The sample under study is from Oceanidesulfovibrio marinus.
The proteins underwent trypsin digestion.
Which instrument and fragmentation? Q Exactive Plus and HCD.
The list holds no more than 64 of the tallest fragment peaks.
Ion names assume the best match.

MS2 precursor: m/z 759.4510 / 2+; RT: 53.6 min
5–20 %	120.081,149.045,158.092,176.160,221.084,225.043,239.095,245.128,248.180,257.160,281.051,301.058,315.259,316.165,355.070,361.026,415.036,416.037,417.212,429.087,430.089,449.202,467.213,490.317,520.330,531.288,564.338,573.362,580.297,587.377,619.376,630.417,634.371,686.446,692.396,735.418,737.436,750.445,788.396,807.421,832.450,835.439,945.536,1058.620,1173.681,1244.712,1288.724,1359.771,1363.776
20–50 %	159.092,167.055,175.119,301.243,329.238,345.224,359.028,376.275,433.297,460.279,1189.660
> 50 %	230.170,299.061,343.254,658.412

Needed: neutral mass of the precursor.
By the relation M = (m/z − 1.00728) × 2, M is 1516.887 Da.

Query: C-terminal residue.
Residue: arginine (R).

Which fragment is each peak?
{"y1": 175.119, "y3": 345.224, "y5": 531.288, "y8": 832.450, "y9": 945.536, "y10": 1058.620, "y11": 1189.660, "b1": 329.238, "b2": 460.279, "b3": 573.362, "b4": 686.446, "b9": 1173.681, "b10": 1244.712, "y1-NH3": 158.092, "y2-NH3": 257.160, "a1": 301.243, "precursor-H2O^2": 750.445, "intact tag": 230.170}

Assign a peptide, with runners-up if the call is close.
1. (tmt)-VMLLSTLGEAVR [very high]

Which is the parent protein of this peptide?
EAL domain-containing protein (E8L03_16040, A0ABX6NKX1), residues 499 to 510.